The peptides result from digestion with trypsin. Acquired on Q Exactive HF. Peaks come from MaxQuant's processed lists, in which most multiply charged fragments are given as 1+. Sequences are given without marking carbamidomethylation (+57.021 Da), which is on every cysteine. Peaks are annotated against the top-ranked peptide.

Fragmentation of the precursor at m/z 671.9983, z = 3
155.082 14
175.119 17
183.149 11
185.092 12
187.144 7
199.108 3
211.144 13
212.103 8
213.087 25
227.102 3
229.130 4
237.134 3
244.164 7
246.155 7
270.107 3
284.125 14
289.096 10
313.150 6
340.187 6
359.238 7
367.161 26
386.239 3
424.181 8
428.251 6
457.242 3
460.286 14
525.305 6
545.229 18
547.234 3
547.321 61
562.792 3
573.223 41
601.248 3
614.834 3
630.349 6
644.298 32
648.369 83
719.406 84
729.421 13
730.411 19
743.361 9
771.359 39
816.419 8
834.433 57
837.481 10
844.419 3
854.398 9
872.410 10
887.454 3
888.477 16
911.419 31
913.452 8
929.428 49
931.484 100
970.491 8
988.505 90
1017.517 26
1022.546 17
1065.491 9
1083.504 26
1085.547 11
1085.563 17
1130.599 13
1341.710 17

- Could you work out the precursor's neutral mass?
  It comes to 2012.973 Da, via (m/z − 1.00728) × 3.

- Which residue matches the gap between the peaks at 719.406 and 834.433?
  The step is 115.027; aspartate (D) has residue mass 115.027 and matches it.

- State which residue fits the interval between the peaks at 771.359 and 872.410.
  The distance between the peaks is 101.051, which fits the residue mass of threonine (T), 101.048.

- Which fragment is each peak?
  y(1) = 175.12 | y(2) = 246.16 | y(3) = 359.24 | y(4) = 460.29 | y(5) = 547.32 | y(6) = 648.37 | y(7) = 719.41 | y(8) = 834.43 | y(9) = 931.48 | y(10) = 988.51 | y(11) = 1085.56 | b(3) = 289.10 | b(5) = 573.22 | b(7) = 771.36 | b(8) = 872.41 | b(9) = 929.43 | b(11) = 1083.50 | y(2)-NH3 = 229.13 | y(6)-H2O = 630.35 | y(8)-H2O = 816.42 | y(9)-H2O++ = 457.24 | y(10)-H2O = 970.49 | y(12)-H2O++ = 562.79 | b(8)-H2O = 854.40 | b(9)-H2O = 911.42 | b(11)-H2O = 1065.49 | a(5) = 545.23 | a(7) = 743.36 | a(8) = 844.42 | internal GP = 155.08 | internal PD-CO = 185.09 | internal GPG = 212.10 | internal PD = 213.09 | internal HV = 237.13 | internal GPD = 270.11 | internal PDA = 284.13 | internal TGPG = 313.15 | internal PGPD = 367.16

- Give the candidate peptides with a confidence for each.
  AGCFHVVTGPGPDATSTIAR (confidence 0.99)

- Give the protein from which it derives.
  Aspartate aminotransferase (BJF96_g9095, A0AA45AHJ9), residues 303 to 322 (shared; other genes: 1).

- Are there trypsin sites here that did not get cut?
  No, none.

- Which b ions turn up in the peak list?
  b3, b5, b7, b8, b9 and b11.